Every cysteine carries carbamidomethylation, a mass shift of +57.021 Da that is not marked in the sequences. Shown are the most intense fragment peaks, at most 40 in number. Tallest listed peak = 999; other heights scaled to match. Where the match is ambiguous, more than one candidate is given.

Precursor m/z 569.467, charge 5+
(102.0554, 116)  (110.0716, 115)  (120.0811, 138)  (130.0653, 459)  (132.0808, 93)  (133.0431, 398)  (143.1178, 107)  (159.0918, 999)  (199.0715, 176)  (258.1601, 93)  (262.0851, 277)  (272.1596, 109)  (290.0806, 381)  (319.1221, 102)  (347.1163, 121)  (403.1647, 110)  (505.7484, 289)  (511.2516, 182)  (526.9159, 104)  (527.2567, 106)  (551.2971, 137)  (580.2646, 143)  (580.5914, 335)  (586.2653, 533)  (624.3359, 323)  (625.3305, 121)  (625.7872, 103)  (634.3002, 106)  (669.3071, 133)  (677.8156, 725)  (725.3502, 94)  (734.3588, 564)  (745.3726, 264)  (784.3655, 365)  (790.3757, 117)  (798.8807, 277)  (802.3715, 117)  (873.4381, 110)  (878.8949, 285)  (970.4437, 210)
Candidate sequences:
1) EDGKVICWVCELSQEHQGHQTFR, 90%
Molecular formula: C121H183N37O39S2
Bond coverage: 10 of 22
Protein match: E3 ubiquitin-protein ligase TRIM22 (TRIM22, Q8IYM9)
Taxon: Homo sapiens
Precursor neutral mass: 2842.299 Da
Fragment matches: 159.0918 = immonium W, 677.8156 = y11^2, 734.3588 = y12^2, 586.2653 = y14^3, 133.0431 = immonium C(cam), 290.0806 = internal CE, 784.3655 = b7-H2O, 624.3359 = b6-H2O, 505.7484 = y8^2, 878.8949 = y14^2, 262.0851 = internal CE-CO, 798.8807 = y13^2, 745.3726 = y6, 970.4437 = b8-H2O, 511.2516 = b5-H2O, 120.0811 = immonium F, 551.2971 = y4, 669.3071 = y11-NH3^2, 347.1163 = internal CW, 802.3715 = b7, 102.0554 = a1, 110.0716 = immonium H, 873.4381 = y7, 403.1647 = internal CEL, 634.3002 = y10^2, 625.7872 = y10-NH3^2, 319.1221 = internal CW-CO, 725.3502 = y12-H2O^2

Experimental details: The origin of the sample is Homo sapiens. The sample: extract: whole proteome; method: triplex SILAC (light/medium/heavy), basic reversed-phase fractionation, Q Exactive; silac mix: light DMSO, medium lenalidomide 1 uM, heavy lenalidomide 10 uM; fraction: 08. The digest was prepared with trypsin. Which fragmentation method? HCD.